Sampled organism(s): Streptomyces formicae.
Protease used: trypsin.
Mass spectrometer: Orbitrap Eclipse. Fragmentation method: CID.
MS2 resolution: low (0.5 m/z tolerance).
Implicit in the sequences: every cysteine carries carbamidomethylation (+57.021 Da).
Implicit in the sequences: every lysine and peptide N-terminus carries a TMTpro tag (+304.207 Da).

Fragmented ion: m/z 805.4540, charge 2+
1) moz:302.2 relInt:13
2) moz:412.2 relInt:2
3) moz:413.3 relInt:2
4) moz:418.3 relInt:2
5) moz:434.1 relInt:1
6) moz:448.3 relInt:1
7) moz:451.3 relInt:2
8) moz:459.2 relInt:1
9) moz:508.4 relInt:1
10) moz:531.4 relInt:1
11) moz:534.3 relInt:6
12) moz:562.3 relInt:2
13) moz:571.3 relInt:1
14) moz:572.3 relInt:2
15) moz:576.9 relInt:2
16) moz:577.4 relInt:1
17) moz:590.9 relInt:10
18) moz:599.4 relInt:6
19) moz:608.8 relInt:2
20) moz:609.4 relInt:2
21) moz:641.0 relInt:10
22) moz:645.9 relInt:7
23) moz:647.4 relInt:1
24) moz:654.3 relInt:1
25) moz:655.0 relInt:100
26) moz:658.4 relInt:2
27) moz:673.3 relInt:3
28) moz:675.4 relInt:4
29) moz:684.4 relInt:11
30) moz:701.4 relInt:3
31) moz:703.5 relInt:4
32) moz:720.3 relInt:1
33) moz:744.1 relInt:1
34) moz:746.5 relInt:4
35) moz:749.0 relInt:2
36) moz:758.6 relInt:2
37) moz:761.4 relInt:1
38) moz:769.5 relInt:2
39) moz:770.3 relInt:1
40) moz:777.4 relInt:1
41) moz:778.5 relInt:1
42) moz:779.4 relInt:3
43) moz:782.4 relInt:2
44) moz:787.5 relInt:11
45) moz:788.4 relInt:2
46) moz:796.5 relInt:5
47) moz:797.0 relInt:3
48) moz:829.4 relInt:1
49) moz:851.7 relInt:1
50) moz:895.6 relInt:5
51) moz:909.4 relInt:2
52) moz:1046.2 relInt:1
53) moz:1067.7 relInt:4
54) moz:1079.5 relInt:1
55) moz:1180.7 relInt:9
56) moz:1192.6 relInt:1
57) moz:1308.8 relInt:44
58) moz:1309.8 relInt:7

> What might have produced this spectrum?
#1 LLGLGHGDLQPW: 0.99

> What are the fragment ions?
{"y2": 302.2, "b8^2": 534.3, "b9^2": 590.9, "b10^2": 655.0, "b4": 701.4, "b11^2": 703.5, "b5": 758.6, "parent-18^2": 796.5, "b6": 895.6, "b8": 1067.7, "b9": 1180.7, "b10": 1308.8, "b10 iso1": 1309.8}

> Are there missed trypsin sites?
Zero missed sites.